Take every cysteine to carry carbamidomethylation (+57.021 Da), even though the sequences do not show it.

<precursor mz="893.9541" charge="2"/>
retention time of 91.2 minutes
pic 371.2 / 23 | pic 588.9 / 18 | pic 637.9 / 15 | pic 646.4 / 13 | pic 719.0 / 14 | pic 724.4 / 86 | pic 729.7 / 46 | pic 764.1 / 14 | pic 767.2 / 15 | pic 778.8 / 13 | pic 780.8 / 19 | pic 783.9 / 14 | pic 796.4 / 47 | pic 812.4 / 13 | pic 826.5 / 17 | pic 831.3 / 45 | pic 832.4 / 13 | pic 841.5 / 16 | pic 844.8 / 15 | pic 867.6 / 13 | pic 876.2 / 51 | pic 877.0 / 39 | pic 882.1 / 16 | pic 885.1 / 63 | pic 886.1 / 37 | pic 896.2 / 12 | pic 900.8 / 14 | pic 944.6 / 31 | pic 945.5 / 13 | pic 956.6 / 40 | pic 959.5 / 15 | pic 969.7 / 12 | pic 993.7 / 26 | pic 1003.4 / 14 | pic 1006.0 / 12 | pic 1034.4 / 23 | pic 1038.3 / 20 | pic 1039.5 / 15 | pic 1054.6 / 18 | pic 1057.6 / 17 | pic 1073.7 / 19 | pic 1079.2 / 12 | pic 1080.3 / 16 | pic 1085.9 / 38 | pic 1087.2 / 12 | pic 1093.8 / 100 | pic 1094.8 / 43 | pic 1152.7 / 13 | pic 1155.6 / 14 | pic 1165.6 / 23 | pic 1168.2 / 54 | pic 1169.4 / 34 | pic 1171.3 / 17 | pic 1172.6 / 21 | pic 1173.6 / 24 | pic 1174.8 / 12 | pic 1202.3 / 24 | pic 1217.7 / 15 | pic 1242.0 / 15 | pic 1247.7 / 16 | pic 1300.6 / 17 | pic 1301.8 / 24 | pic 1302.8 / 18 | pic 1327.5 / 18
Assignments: 371.2 -> b_3-NH3 | 826.5 -> b_7-NH3 | 831.3 -> y_7 | 832.4 -> y_7 iso1 | 885.1 -> p-H2O 2+ | 944.6 -> y_8 | 945.5 -> y_8 iso1 | 956.6 -> b_8 | 1057.6 -> y_9 | 1155.6 -> y_10-NH3 | 1172.6 -> y_10 | 1300.6 -> y_11 | 1327.5 -> b_11
First choice: QMQVQDILEQNEALK
How sure: secure
Molecular formula: C75H127N21O27S; Share of listed intensity explained: 21%; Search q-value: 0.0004; Cleavage: one end was not made by the enzyme; Stretches of unproven order: Q1-V4, E9-N11, E12-K15

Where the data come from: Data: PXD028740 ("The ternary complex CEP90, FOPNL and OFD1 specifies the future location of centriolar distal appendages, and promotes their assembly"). The sample originates from Homo sapiens. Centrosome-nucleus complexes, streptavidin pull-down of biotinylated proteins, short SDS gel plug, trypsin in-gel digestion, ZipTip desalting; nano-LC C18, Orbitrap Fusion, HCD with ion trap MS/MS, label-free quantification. Sample details: strain: HEK293 Flp-In T-REx; material: centrosome-nucleus complexes; extract: streptavidin pull-down (BioID). Digestion: trypsin. Note that the data were acquired on Orbitrap Fusion with CID fragmentation. The fragment scans are low resolution (about ±0.5 m/z).